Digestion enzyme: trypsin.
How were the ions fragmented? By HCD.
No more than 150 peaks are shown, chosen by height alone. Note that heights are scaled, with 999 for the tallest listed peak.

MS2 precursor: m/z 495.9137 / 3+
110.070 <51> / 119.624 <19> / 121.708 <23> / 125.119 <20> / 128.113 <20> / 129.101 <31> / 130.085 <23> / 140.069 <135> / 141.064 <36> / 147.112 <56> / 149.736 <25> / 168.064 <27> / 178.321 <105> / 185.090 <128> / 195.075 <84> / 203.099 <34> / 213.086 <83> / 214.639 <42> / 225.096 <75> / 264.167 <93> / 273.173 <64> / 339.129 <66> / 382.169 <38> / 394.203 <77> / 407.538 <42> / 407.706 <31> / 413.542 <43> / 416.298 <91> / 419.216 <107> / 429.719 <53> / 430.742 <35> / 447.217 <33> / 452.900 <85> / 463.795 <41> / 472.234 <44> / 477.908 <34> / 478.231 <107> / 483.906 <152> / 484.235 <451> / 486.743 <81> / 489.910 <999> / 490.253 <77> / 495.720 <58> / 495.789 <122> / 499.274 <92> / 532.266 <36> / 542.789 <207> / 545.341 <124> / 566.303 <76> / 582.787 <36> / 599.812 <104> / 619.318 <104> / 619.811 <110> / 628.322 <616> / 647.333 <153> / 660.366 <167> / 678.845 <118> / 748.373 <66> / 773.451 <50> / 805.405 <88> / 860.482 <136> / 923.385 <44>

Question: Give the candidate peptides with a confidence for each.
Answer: ETGNSHSLDELRK (very high)

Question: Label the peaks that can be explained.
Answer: 110.070 -> imm. H, 129.101 -> y1-H2O+, 130.085 -> y1-NH3+, 147.112 -> y1+, 203.099 -> a2+, 213.086 -> b2-H2O+, 225.096 -> internal SH, 264.167 -> y4-H2O++, 273.173 -> y4++, 416.298 -> y3+, 419.216 -> y11+++, 430.742 -> y7++, 452.900 -> y12+++, 489.910 -> p-H2O+++, 499.274 -> y8++, 542.789 -> y9++, 545.341 -> y4+, 599.812 -> y10++, 619.318 -> y11-H2O++, 619.811 -> y11-NH3++, 628.322 -> y11++, 660.366 -> y5+, 678.845 -> y12++, 773.451 -> y6+, 860.482 -> y7+, 923.385 -> b9-H2O+